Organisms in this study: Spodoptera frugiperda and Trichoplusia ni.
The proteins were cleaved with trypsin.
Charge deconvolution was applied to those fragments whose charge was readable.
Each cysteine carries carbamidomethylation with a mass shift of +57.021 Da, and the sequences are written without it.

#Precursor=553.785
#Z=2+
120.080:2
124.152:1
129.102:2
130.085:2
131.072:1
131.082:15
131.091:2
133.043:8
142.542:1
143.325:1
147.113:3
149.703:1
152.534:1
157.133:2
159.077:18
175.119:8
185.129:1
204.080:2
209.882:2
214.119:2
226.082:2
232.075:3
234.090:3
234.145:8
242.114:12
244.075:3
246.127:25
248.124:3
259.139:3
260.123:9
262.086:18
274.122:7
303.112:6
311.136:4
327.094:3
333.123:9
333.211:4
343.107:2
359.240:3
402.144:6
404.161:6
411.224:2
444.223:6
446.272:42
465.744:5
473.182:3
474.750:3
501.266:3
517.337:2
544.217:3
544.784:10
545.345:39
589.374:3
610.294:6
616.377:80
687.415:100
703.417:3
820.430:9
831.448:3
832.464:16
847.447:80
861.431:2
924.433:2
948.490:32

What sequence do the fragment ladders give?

Precursor at m/z 553.785 and 2+, hence neutral mass 1105.555 Da.

y ions: C-terminus first, starting mass water plus a proton (19.018):
y1 175.119: +156.101 = R
y3 359.240: +184.121 = perhaps A + L/I (order unknown)
y4 446.272: +87.032 = S
y5 545.345: +99.073 = V
y6 616.377: +71.032 = A
y7 687.415: +71.038 = A
y8 847.447: +160.032 = C(+57.02)
y9 948.490: +101.043 = T
From: last y ion; to: whole peptide (MH+); difference: 158.07 = perhaps A + S, or G + T (order unknown)

Beginning at a proton (1.007), read the b ions from the N-terminus:
b2 159.077: +158.070 = perhaps A + S, or G + T (order unknown)
b3 260.123: +101.046 = T

Sequence with mass gaps: <gap 158.070>TCAAVS<gap 184.121>R.

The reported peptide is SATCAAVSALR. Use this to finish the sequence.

SA accounts for the 158.070 gap (calc. 158.069).
AL accounts for the 184.121 gap (calc. 184.121).
Total: 1105.555 Da calculated, 1105.555 Da from the precursor.

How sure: 99%
Peaks accounted for:
131.082  a(2)
133.043  Imm-C(cam)
157.133  AL-CO internal
159.077  b(2)
175.119  y(1)
185.129  AL internal
204.080  CA-CO internal
232.075  CA internal
234.090  TC-CO internal
242.114  b(3)-H2O
244.075  TC-H2O internal
260.123  b(3)
262.086  TC internal
303.112  CAA internal
333.123  ATC internal
359.240  y(3)
402.144  b(4)-H2O
404.161  ATCA internal
446.272  y(4)
465.744  y(9)-H2O++
473.182  b(5)-H2O
474.750  y(9)++
501.266  y(10)-H2O++
544.217  b(6)-H2O
544.784  precursor-H2O++
545.345  y(5)
616.377  y(6)
687.415  y(7)
847.447  y(8)
948.490  y(9)